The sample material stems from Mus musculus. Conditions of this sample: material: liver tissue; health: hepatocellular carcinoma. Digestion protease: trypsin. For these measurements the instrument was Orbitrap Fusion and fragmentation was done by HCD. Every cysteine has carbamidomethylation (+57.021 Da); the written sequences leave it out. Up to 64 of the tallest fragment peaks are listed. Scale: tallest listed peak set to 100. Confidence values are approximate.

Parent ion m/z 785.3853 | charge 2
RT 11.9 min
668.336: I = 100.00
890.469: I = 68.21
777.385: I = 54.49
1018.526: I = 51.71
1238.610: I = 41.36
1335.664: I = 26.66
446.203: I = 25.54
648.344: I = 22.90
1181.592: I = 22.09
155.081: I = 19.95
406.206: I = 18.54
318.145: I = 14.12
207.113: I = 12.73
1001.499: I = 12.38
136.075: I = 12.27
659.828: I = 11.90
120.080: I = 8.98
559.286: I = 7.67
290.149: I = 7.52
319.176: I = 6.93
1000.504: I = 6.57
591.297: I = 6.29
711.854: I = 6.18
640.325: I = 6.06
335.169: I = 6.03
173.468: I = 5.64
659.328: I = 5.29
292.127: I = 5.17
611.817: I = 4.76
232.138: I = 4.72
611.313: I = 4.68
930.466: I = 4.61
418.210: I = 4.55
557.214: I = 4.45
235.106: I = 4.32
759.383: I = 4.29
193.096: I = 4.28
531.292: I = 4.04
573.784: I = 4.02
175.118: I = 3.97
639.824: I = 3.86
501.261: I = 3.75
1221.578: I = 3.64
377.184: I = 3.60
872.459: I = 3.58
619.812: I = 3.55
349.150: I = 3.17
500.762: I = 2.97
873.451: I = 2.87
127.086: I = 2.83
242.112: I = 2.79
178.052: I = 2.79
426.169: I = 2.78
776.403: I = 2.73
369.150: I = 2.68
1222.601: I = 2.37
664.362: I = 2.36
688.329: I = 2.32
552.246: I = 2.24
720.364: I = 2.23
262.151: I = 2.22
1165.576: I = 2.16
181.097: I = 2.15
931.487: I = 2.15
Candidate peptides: {"FSPGYQIEK[+114.0429]SSGR": "99%"}
Formula: C68H104N20O23
Error: -1.4 ppm
Matched intensity: 87%
Bond coverage: 12 of 12
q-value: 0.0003
Observed mass: 1568.756 Da
Order not fixed by the main ion series: none
Annotated peaks:
668.336: I = 100.00 (y11 2+)
890.469: I = 68.21 (y7)
777.385: I = 54.49 (y6)
1018.526: I = 51.71 (y8)
1238.610: I = 41.36 (y10)
1335.664: I = 26.66 (y11)
446.203: I = 25.54 (internal PGYQ)
648.344: I = 22.90 (y5)
1181.592: I = 22.09 (y9)
155.081: I = 19.95 (internal PG)
406.206: I = 18.54 (y4)
318.145: I = 14.12 (internal PGY)
207.113: I = 12.73 (a2)
1001.499: I = 12.38 (y8-NH3)
136.075: I = 12.27 (immonium Y)
659.828: I = 11.90 (y11-NH3 2+)
120.080: I = 8.98 (immonium F)
559.286: I = 7.67 (internal PGYQI)
290.149: I = 7.52 (?)
319.176: I = 6.93 (y3)
1000.504: I = 6.57 (y8-H2O)
591.297: I = 6.29 (y9 2+)
711.854: I = 6.18 (y12 2+)
640.325: I = 6.06 (?)
335.169: I = 6.03 (?)
173.468: I = 5.64 (?)
659.328: I = 5.29 (y11-H2O 2+)
292.127: I = 5.17 (internal YQ)
611.817: I = 4.76 (?)
232.138: I = 4.72 (y2)
611.313: I = 4.68 (?)
930.466: I = 4.61 (?)
418.210: I = 4.55 (?)
557.214: I = 4.45 (?)
235.106: I = 4.32 (b2)
759.383: I = 4.29 (y6-H2O)
193.096: I = 4.28 (?)
531.292: I = 4.04 (?)
573.784: I = 4.02 (b9-H2O 2+)
175.118: I = 3.97 (y1)
639.824: I = 3.86 (?)
501.261: I = 3.75 (y8-NH3 2+)
1221.578: I = 3.64 (y10-NH3)
377.184: I = 3.60 (?)
872.459: I = 3.58 (y7-H2O)
619.812: I = 3.55 (y10 2+)
349.150: I = 3.17 (internal GYQ)
500.762: I = 2.97 (y8-H2O 2+)
873.451: I = 2.87 (y7-NH3)
127.086: I = 2.83 (internal PG-CO)
242.112: I = 2.79 (internal SPG)
178.052: I = 2.79 (?)
426.169: I = 2.78 (?)
776.403: I = 2.73 (?)
369.150: I = 2.68 (?)
1222.601: I = 2.37 (?)
664.362: I = 2.36 (?)
688.329: I = 2.32 (internal PGYQIE)
552.246: I = 2.24 (b5)
720.364: I = 2.23 (?)
262.151: I = 2.22 (?)
1165.576: I = 2.16 (?)
181.097: I = 2.15 (?)
931.487: I = 2.15 (?)